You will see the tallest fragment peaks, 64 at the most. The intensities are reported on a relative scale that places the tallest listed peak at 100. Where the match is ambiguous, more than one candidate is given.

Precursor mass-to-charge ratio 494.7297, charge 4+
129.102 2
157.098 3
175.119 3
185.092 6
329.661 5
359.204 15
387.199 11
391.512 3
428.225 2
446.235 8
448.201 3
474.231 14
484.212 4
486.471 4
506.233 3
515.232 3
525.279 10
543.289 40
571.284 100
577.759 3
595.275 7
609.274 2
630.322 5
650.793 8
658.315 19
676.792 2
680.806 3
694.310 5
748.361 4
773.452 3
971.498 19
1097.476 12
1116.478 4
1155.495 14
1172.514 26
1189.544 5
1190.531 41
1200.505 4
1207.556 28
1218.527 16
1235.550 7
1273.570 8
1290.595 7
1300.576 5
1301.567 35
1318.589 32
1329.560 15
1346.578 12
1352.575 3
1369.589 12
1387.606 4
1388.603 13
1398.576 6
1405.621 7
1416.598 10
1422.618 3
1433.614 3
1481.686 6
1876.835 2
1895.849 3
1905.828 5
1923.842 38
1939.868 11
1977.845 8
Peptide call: QSLGHGQHGSGSGQS[Formyl]PSPSR
Estimated probability: 0.35
Lower-ranked matches: something else (prob. 0.65)
Measured neutral mass: 1974.890 Da
Explained peaks: 175.119 -> y1+ | 329.661 -> y6++ | 359.204 -> y3+ | 428.225 -> y4-H2O+ | 446.235 -> y4+ | 506.233 -> b5-NH3+ | 515.232 -> b11-NH3++ | 525.279 -> y5-H2O+ | 543.289 -> y5+ | 650.793 -> b14-H2O++ | 658.315 -> y6+ | 1116.478 -> b12-NH3+ | 1172.514 -> b13-H2O+ | 1190.531 -> b13+ | 1290.595 -> a14+ | 1300.576 -> b14-H2O+ | 1301.567 -> b14-NH3+ | 1318.589 -> b14+ | 1405.621 -> a15+ | 1416.598 -> b15-NH3+ | 1433.614 -> b15+

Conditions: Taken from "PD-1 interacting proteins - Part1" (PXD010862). The sample analysed here came from Mus musculus. Sample details: material: CD4+ effector T cells; extract: Strep-Tactin affinity purification of PD-1 complexes. The protein sample was treated with trypsin for digestion. The instrument used was Orbitrap Fusion Lumos. Fragment m/z values are singly charged equivalents where a charge could be assigned, and as recorded otherwise.